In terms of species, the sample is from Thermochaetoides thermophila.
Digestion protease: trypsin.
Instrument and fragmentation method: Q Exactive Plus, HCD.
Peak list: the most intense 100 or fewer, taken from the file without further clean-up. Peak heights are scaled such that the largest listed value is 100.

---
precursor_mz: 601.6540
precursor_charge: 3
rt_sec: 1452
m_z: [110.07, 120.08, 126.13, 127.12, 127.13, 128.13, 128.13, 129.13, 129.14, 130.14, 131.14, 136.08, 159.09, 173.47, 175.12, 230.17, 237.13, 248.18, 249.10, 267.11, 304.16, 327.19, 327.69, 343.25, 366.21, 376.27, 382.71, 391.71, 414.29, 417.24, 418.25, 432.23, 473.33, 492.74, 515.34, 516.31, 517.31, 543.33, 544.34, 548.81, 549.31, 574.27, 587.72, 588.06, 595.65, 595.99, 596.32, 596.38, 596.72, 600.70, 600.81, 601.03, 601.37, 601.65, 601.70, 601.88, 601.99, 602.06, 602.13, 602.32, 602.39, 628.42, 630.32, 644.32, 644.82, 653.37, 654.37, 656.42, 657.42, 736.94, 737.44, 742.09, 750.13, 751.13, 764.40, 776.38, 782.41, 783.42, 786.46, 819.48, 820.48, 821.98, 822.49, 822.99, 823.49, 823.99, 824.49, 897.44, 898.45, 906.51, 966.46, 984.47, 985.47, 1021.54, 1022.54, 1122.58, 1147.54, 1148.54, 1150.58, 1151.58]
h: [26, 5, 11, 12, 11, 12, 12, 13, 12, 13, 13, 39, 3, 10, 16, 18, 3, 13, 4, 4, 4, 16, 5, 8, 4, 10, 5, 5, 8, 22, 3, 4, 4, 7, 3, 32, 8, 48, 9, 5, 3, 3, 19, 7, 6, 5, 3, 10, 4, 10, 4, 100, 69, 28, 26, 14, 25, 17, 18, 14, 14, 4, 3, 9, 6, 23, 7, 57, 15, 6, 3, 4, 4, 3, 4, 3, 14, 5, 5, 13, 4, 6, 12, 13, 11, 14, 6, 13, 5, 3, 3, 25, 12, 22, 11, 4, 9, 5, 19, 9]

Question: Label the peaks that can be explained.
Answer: y1+ +R (175.12), y2+ +E (304.16), y3+ +L (417.24), y4+ +V (516.31), y5+ +H (653.37), y5++ (327.19), y6+ +E (782.41), y6++ (391.71), y7+ +D (897.44), y8+ +S (984.47), y8++ (492.74), y9+ +Y (1147.54), y9++ (574.27), b1+ +[TMT6plex]-L (343.25), b2+ +A (414.29), b3+ +E (543.33), b4+ +L (656.42), b5+ +Y (819.48), b6+ +S (906.51), b7+ +D (1021.54), b8+ +E (1150.58), b9++ +H (644.32), y6-H2O+ (764.40), y6-H2O++ (382.71), y8-H2O+ (966.46), a3+ (515.34), a4+ (628.42), a8+ (1122.58), precursor-H2O+++ (595.65), precursor+++ (601.65), internal HV (237.13), internal EH-H2O (249.10), internal EH (267.11), H immonium (110.07), Y immonium (136.08), tag ion (230.17), reporter ion (126.13), reporter ion (127.12), reporter ion (127.13), reporter ion (128.13), reporter ion (128.13), reporter ion (129.13), reporter ion (129.14), reporter ion (130.14), reporter ion (131.14), y5++ 13C (327.69), y3+ 13C (418.25), y4+ 13C (517.31), b3+ 13C (544.34), precursor-H2O+++ 13C (595.99), precursor-H2O+++ 13C2 (596.32), precursor+++ 13C (601.99), precursor+++ 13C2 (602.32), b9++ 13C (644.82), y5+ 13C (654.37), b4+ 13C (657.42), y6+ 13C (783.42), b5+ 13C (820.48), y7+ 13C (898.45), y8+ 13C (985.47), b7+ 13C (1022.54), y9+ 13C (1148.54), b8+ 13C (1151.58)

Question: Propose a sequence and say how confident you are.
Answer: [TMT6plex]-LAELYSDEHVLER
Assignment confidence: almost certain

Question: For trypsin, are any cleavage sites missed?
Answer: No.

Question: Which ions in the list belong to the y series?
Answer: y1, y2, y3, y4, y5, y6, y7, y8 and y9.